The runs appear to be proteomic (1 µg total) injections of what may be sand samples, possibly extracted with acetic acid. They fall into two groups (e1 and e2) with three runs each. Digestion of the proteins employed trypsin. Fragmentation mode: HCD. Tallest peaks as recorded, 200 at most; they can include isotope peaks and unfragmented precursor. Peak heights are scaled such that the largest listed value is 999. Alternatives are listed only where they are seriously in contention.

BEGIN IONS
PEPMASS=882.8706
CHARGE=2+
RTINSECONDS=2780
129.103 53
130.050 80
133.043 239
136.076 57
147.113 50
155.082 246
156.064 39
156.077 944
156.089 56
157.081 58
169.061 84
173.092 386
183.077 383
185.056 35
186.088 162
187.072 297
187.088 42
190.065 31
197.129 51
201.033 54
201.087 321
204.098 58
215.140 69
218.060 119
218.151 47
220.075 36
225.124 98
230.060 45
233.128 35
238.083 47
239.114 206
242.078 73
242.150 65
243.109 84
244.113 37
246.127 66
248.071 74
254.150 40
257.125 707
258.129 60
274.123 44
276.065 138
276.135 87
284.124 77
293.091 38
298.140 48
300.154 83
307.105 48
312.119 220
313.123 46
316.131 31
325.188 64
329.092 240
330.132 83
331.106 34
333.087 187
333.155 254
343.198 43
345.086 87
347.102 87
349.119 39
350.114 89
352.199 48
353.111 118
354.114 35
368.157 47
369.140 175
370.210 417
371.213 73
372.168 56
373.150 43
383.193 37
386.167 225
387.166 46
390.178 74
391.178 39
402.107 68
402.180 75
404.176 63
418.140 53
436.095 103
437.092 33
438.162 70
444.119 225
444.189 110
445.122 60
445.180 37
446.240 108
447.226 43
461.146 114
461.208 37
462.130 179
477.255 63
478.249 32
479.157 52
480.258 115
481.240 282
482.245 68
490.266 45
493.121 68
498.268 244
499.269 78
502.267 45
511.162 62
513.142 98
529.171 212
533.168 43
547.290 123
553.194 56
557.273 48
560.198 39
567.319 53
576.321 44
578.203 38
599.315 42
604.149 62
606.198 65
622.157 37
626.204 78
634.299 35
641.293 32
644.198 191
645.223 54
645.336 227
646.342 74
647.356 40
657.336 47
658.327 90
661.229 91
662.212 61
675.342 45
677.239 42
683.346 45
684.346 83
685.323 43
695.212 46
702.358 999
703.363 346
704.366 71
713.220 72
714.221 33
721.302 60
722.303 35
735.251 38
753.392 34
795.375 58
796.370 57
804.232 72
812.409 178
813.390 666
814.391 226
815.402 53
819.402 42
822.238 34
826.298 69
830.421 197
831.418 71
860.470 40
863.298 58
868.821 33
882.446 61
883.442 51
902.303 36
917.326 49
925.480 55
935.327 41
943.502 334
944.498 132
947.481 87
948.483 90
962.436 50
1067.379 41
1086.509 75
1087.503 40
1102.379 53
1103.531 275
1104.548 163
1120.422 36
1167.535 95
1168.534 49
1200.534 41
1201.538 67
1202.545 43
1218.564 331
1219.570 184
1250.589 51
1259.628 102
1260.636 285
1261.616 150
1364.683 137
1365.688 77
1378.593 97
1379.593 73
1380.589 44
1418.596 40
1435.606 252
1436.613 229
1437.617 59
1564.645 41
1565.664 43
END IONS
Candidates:
* EAEGC(cam)DC(cam)LQGFQLTH, 99%
Chemical formula: C72H109N21O27S2
Theoretical neutral mass: 1763.7243 Da
Neutral mass: 1763.727 Da
Cleavage: one end was not made by the enzyme
Residues the ladder does not order: E1-A2
Fragment ions: 702.358 = y6 | 156.077 = y1 | 257.125 = y2 | 813.390 = y7-NH3 | 370.210 = y3 | 173.092 = a2 | 183.077 = b2-H2O | 703.363 = y6 13C | 943.502 = y8 | 1218.564 = y10 | 201.087 = b2 | 187.072 = int EG | 481.240 = y4-NH3 | 1103.531 = y9 | 333.155 = int QGF | 1435.606 = y12 | 498.268 = y4 | 329.092 = int EGC(cam)-H2O | 133.043 = C(cam) immonium | 1436.613 = y12 13C | 645.336 = y5 | 814.391 = y7-NH3 13C | 312.119 = b3-H2O | 529.171 = b5-H2O | 239.114 = y2-H2O | 830.421 = y7 | 644.198 = b6-H2O | 333.087 = int GC(cam)D | 1219.570 = y10 13C | 462.130 = int EGC(cam)D | 812.409 = y7-H2O | 369.140 = b4-H2O | 186.088 = int QG | 276.065 = int C(cam)D | 944.498 = y8 13C | 218.060 = int GC(cam) | 480.258 = y4-H2O | 446.240 = int LQGF | 436.095 = int C(cam)DC(cam) | 1378.593 = y11 | 276.135 = int FQ | 347.102 = int EGC(cam) | 169.061 = int EG-H2O | 330.132 = b3 | 684.346 = y6-H2O | 499.269 = y4 13C | 1086.509 = y9-NH3 | 402.180 = int C(cam)LQ | 646.342 = y5 13C | 248.071 = int C(cam)D-CO | 1379.593 = y11 13C | 371.213 = y3 13C | 804.232 = b7-H2O | 704.366 = y6 13C2 | 831.418 = y7 13C | 215.140 = int LT | 482.245 = y4-NH3 13C | 493.121 = int GC(cam)DC(cam) | 1201.538 = y10-NH3 | 246.127 = int C(cam)L-CO | 242.150 = int LQ | 325.188 = int QLT-H2O | 662.212 = b6 | 258.129 = y2 13C | 1437.617 = y12 13C2 | 157.081 = y1 13C | 815.402 = y7-NH3 13C2 | 418.140 = int AEGC(cam) | 197.129 = int LT-H2O | 352.199 = y3-H2O | 313.123 = b3-H2O 13C | 490.266 = int FQLT | 274.123 = int C(cam)L | 1380.589 = y11 13C2 | 343.198 = int QLT | 1202.545 = y10-NH3 13C | 1564.645 = y13 | 935.327 = b8 | 1418.596 = y12-NH3 | 1087.503 = y9-NH3 13C | 822.238 = b7 | 190.065 = int GC(cam)-CO